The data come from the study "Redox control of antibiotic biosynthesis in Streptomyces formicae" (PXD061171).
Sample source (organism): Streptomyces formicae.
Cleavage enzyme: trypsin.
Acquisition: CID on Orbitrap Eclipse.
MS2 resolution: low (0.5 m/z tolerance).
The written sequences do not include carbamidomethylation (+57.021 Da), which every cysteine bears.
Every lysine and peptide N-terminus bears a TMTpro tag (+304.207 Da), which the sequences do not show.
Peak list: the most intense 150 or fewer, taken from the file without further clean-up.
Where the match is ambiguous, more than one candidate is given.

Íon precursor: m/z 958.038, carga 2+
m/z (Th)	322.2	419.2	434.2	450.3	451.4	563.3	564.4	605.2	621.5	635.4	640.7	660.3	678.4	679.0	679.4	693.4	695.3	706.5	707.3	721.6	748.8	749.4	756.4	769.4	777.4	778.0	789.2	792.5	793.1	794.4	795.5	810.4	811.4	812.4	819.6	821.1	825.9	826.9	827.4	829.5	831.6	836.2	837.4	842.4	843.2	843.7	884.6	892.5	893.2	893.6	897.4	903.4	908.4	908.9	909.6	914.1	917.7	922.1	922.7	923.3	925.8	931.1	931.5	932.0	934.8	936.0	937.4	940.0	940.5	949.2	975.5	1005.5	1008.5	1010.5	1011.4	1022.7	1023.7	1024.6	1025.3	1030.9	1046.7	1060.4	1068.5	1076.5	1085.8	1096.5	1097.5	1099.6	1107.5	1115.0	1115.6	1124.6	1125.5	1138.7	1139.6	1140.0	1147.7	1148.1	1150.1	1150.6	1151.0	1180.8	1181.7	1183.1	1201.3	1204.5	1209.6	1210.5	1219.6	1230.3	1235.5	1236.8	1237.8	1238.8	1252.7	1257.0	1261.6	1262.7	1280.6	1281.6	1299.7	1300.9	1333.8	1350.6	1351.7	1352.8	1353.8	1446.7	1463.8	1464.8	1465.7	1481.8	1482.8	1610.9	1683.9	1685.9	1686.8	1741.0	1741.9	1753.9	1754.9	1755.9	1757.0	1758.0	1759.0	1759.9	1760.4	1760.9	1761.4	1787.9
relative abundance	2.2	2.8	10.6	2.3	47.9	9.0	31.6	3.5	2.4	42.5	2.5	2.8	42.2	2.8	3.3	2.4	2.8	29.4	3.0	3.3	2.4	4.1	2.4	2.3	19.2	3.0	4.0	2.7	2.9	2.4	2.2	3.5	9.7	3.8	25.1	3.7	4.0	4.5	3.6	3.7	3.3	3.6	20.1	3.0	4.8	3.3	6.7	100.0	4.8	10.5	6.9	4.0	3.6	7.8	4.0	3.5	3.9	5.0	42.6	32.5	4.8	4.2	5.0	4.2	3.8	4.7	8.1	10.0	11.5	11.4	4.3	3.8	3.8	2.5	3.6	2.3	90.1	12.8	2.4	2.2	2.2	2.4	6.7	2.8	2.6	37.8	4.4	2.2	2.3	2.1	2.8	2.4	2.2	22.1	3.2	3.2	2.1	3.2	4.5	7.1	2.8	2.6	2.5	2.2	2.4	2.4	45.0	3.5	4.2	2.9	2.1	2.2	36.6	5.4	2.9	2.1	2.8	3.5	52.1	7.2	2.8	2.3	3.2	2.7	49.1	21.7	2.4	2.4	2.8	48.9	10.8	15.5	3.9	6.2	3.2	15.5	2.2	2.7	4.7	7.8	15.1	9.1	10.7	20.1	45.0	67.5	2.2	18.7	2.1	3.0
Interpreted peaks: y1 +K = 451.4, y2 +L = 564.4, y3 +A = 635.4, y4 +A = 706.5, y5 +L = 819.6, y7 +GF = 1023.7, y8 +D = 1138.7, y9 +V = 1237.8, y10 +D = 1352.8, y11 +E = 1481.8, b1 +E = 434.2, b2 +E = 563.3, b3 +D = 678.4, b4 +V = 777.4, b5 +D = 892.5, b7 +GF = 1096.5, b8 +L = 1209.6, b9 +A = 1280.6, b10 +A = 1351.7, b11 +L = 1464.8, b3-H2O = 660.3, b6-H2O = 931.5, b9-H2O = 1262.7, b10-H2O = 1333.8, b11-H2O = 1446.7, a4 = 749.4, precursor-H2O 2+ = 949.2, y4 13C = 707.3, y7 13C = 1024.6, b7 13C = 1097.5, y8 13C = 1139.6, b8 13C = 1210.5, y9 13C = 1238.8, b9 13C = 1281.6, y10 13C = 1353.8, b11 13C = 1465.7, y11 13C = 1482.8
Match: EEDVDGFLAALK
Estimated probability: 0.99
Molecular formula: C74[13C]14H141N15[15N]4O27; Share of listed intensity explained: 56%; Backbone bonds with an ion: 10 of 11; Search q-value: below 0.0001; Neutral mass: 1914.061 Da; Order taken from the database: G6-F7